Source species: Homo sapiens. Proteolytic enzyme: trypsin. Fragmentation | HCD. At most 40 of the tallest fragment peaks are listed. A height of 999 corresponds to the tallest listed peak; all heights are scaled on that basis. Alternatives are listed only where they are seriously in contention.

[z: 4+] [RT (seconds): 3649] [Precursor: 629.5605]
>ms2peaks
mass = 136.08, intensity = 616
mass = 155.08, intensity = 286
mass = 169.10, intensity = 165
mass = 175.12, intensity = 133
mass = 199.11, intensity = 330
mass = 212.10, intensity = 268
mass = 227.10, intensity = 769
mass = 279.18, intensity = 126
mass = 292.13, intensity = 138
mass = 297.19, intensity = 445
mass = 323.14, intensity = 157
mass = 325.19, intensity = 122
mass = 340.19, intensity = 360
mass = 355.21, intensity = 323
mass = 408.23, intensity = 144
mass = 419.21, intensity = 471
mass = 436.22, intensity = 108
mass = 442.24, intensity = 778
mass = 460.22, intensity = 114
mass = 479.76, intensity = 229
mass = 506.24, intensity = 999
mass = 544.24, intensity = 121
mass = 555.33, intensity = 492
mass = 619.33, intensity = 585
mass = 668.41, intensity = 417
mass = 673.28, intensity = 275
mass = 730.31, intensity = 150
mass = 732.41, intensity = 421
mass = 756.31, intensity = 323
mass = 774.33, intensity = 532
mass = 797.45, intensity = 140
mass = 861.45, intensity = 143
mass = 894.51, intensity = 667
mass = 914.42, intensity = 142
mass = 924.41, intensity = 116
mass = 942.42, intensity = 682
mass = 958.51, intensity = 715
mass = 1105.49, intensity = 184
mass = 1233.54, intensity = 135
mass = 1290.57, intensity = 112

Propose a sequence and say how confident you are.
1. EREEETPAYQGPGIPELLSPM(+15.99)R	99%

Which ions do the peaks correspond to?
imm. Y (136.08); int. GP (155.08); int. PA (169.10); y1 (175.12); int. TP (199.11); int. GPG (212.10); int. PE (227.10); int. YQ (292.13); int. GPGI (325.19); int. IPE (340.19); y3-CH4SO (355.21); y3 (419.21); y4-CH4SO (442.24); int. PAYQ (460.22); y8^2+ (479.76); y4 (506.24); b4 (544.24); y5-CH4SO (555.33); y5 (619.33); y6-CH4SO (668.41); b5 (673.28); y6 (732.41); b6 (774.33); y7-CH4SO (797.45); y7 (861.45); y8-CH4SO (894.51); a8 (914.42); b8-H2O (924.41); b8 (942.42); y8 (958.51); b9 (1105.49); b10 (1233.54); b11 (1290.57)

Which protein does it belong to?
Protein OS-9 (OS9, Q13438), residues 85 to 106.